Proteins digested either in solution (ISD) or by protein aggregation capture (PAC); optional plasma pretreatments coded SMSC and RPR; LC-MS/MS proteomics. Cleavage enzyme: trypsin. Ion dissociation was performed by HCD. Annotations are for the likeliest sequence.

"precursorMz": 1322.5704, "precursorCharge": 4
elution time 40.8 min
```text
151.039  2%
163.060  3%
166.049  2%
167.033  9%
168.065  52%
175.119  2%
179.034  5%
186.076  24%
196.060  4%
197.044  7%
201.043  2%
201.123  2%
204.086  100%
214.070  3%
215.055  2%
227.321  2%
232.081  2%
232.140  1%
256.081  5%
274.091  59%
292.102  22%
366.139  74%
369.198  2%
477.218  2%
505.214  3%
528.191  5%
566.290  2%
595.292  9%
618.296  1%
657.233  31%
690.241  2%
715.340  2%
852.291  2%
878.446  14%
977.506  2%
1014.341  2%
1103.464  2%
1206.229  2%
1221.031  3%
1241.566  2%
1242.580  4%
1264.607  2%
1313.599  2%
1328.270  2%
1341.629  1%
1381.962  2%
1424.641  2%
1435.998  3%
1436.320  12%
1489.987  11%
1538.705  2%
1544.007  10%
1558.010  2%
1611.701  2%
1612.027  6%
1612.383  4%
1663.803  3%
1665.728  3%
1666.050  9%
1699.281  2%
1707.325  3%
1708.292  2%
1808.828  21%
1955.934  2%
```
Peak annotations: [(175.119, "y1"), (232.140, "y2"), (369.198, "y3"), (595.292, "y5"), (878.446, "y8"), (977.506, "y9"), (1264.607, "y12"), (1424.641, "y13"), (1241.566, "y23++"), (1341.629, "y25++"), (1663.803, "y31++"), (201.123, "b2"), (715.340, "b7-NH3"), (168.065, "HexNAc-2H2O"), (186.076, "HexNAc-H2O"), (204.086, "HexNAc"), (274.091, "NeuAc-H2O"), (292.102, "NeuAc"), (366.139, "HexHexNAc"), (528.191, "Hex2HexNAc"), (657.233, "HexHexNAcNeuAc"), (1206.229, "Y1+++"), (1381.962, "Y4+++"), (1435.998, "Y5+++"), (1707.325, "Y0++"), (1808.828, "Y1++"), (1436.320, "Y5+++ isotope")]
Call: SLGNVN[Glycan:HexNAc3Hex6NeuAc1]FTVSAEALESQELC[Carbamidomethyl]GTEVPSVPEHGR with an M+1 precursor
Probability: 90%
Molecular formula: C215H345N45O106S; Theoretical neutral mass: 5285.2710 Da; Backbone bonds with an ion: 12 of 31; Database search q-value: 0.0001; Measured neutral mass: 5286.252 Da (M+1 peak); Order taken from the database: G3-F7, T8-V9, S10-L19, G21-E23, P25-V27, P28-E29